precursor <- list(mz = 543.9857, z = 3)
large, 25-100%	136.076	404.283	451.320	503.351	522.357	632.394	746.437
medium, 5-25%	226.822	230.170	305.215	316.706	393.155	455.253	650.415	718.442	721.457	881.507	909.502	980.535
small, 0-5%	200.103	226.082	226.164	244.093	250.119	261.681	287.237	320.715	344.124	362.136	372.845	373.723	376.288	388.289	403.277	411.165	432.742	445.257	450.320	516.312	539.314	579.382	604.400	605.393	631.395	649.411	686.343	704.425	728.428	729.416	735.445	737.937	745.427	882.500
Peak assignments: 746.437 (b4); 136.076 (immonium Y); 522.357 (y2); 451.320 (y1); 632.394 (b3); 503.351 (b2); 404.283 (b1); 650.415 (y3); 718.442 (a4); 305.215 (cleaved tag); 721.457 (y4); 909.502 (b5); 980.535 (b6); 881.507 (a5); 226.082 (int(EN-18)); 200.103 (int(AQ)); 376.288 (a1); 226.164 (y1^2); 728.428 (b4-18); 704.425 (y4-17); 604.400 (a3); 261.681 (y2^2); 729.416 (b4-17); 244.093 (int(EN))
Potential peptides:
  (tmtpro)-VVENYAQAK(tmtpro) [99%]
Mods: a TMTpro tag on the N-terminus and a TMTpro tag on K9 | Formula: C61[13C]14H122N14[15N]4O21 | Error: -1.9 ppm | Share of listed intensity explained: 81% | Bond coverage: 8 of 8 | Protein's organism: Bdellovibrio bacteriovorus | Residues the ladder does not order: none

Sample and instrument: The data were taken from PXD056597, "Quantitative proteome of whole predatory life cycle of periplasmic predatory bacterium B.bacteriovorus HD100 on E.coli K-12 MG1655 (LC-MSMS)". The sample is from Bdellovibrio bacteriovorus HD100. Sample conditions: strain: HD100 and K-12 MG1655; material: cell pellet; genotype: wild type; medium: Ca/HEPES buffer. Cleaved with trypsin. The mass spectrometer used for acquisition was Orbitrap Fusion Lumos.